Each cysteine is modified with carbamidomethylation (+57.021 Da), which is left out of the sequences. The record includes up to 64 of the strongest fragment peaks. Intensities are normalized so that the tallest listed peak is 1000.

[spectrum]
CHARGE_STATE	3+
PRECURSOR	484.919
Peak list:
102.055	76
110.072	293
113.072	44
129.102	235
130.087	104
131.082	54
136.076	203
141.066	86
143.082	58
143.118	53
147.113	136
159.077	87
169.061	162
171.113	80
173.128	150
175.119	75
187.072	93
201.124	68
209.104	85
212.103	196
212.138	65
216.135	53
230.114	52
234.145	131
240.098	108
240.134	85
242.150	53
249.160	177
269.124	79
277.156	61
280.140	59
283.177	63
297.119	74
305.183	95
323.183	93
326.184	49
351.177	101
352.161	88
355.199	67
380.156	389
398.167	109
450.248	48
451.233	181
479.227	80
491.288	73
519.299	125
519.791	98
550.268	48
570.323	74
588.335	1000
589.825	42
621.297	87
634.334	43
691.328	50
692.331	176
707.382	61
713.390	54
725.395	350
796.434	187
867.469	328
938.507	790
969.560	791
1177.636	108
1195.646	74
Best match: EGAGTVAAAHPSVASK
Chance of being right: 99%
Mods: none
Elemental formula: C61H101N19O22
Theoretical neutral mass: 1451.7369 Da
Backbone bonds with an ion: 11 of 15
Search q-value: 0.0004
Protein: Probable quinone oxidoreductase (BJF96_g8850, A0A2J8EYR9)
Location: 74-89
Measured neutral mass: 1451.735 Da
Order not shown by the fragments: E1-G2, G4-V6, S12-V13
Annotation: {"102.055": "a1", "110.072": "H immonium", "129.102": "y1-H2O", "130.087": "y1-NH3", "143.082": "AA internal", "143.118": "VA-CO internal", "147.113": "y1", "159.077": "a2", "169.061": "b2-H2O", "171.113": "VA internal", "173.128": "TV-CO internal", "187.072": "b2", "201.124": "TV internal", "209.104": "AH internal", "216.135": "y2-H2O", "230.114": "a3", "234.145": "y2", "240.098": "b3-H2O", "242.150": "VAA internal", "280.140": "AAH internal", "297.119": "b4-H2O", "305.183": "y3", "351.177": "AAAH internal", "355.199": "PSVA internal", "398.167": "b5-H2O", "491.288": "y5", "570.323": "y6-H2O", "588.335": "y6", "707.382": "y7-H2O", "725.395": "y7", "796.434": "y8", "867.469": "y9", "938.507": "y10", "1177.636": "y13-H2O", "1195.646": "y13"}

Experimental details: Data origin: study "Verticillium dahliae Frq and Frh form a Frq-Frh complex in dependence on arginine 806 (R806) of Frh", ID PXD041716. The specimen is from Verticillium dahliae JR2. Sample conditions: strain: JR2; material: mycelium; medium: simulated xylem medium; time: 2 days; extract: GFP pull-down eluate. The proteins were cleaved with trypsin. These spectra were measured on Q Exactive HF. The peak lists were processed by MaxQuant, which moves fragments of known charge to their 1+ m/z.